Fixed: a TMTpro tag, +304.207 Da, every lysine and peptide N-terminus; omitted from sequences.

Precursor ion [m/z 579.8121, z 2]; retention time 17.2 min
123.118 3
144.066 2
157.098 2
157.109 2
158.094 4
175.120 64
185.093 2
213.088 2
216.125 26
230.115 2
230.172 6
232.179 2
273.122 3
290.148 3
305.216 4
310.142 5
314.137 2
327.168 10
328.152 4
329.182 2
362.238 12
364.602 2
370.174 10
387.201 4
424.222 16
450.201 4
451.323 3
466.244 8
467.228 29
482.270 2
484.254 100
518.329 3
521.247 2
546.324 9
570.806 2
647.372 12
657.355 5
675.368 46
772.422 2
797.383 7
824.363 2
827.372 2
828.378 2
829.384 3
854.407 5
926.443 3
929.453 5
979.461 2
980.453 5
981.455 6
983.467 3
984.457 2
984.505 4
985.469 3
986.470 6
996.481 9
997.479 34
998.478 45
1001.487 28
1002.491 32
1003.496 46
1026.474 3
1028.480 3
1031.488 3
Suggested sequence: GPSEPPDR
Probability correct: 99%
Modifications: only the fixed ones | Formula: C43[13C]7H80N12[15N]2O17 | Theoretical neutral mass: 1157.6001 Da | Bond coverage: 6 of 7 | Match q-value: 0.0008 | Precursor neutral mass: 1157.610 Da | Order taken from the database: P2-S3
Peak labels: 157.098 = PS-CO internal, 157.109 = y1-H2O, 158.094 = y1-NH3, 175.120 = y1, 185.093 = PS internal, 213.088 = PD internal, 273.122 = y2-NH3, 290.148 = y2, 305.216 = whole tag, 310.142 = PPD internal, 314.137 = PSE internal, 362.238 = b1, 370.174 = y3-NH3, 387.201 = y3, 466.244 = y4-H2O, 467.228 = y4-NH3, 484.254 = y4, 518.329 = a3, 546.324 = b3, 570.806 = precursor-H2O^2, 647.372 = a4, 657.355 = b4-H2O, 675.368 = b4, 772.422 = b5, 797.383 = y7, 984.505 = b7

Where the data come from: Sample species: Mus musculus. Recorded for this sample: run type: fraction series; material: hippocampus; fraction: 15. The peptides result from digestion with trypsin. Acquisition details: instrument Orbitrap Exploris 480, fragmentation HCD.